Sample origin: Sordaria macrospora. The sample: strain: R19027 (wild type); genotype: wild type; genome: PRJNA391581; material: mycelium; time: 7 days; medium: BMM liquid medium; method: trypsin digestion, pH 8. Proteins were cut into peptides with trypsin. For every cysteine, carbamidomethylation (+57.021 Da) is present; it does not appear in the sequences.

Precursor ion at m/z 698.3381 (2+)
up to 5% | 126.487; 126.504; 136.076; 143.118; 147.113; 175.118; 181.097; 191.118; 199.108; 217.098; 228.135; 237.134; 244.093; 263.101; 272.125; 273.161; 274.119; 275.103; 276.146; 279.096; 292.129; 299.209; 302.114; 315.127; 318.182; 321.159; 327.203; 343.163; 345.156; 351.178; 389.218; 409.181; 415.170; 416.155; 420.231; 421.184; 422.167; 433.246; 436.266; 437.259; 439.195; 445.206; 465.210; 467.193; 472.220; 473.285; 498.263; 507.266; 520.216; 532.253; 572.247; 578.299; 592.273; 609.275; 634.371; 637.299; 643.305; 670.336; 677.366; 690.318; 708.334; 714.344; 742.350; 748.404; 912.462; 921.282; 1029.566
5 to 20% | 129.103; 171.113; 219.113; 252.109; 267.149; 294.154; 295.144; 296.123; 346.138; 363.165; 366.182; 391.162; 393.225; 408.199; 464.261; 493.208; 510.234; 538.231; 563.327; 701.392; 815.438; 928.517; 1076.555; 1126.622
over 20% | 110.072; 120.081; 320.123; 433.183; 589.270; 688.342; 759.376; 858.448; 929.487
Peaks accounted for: 110.072: Imm-H | 120.081: Imm-F | 136.076: Imm-Y | 143.118: internal AV-CO | 171.113: internal AV | 191.118: internal FA-CO | 219.113: internal FA | 228.135: internal AVG | 237.134: internal VH | 252.109: internal HN | 263.101: internal DF | 267.149: internal FF-CO | 279.096: y2-NH3 | 292.129: a3 | 294.154: internal GVH | 295.144: internal FF | 296.123: y2 | 302.114: b3-H2O | 318.182: internal FAV | 320.123: b3 | 327.203: internal VAVG | 351.178: internal VHN | 366.182: internal FFA | 389.218: internal FAVA | 393.225: internal VGVH | 408.199: internal GVHN | 415.170: y3-H2O | 416.155: y3-NH3 | 433.183: y3 | 439.195: a4 | 467.193: b4 | 510.234: a5 | 520.216: b5-H2O | 532.253: y4 | 538.231: b5 | 572.247: y5-NH3 | 589.270: y5 | 637.299: b6 | 688.342: y6 | 708.334: b7 | 742.350: y7-NH3 | 759.376: y7 | 858.448: y8 | 912.462: y9-NH3 | 929.487: y9 | 1076.555: y10
Hits:
* GDFFAVAVGVHNY 0.99
PTMs: none
Formula: C66H90N16O18
Error: -0.2 ppm
Share of listed intensity explained: 74%
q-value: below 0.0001
Protein: Fruit body lectin homologue (tap1, Q50IV4)
Measured neutral mass: 1394.662 Da
Order taken from the database: G1-F3, N12-Y13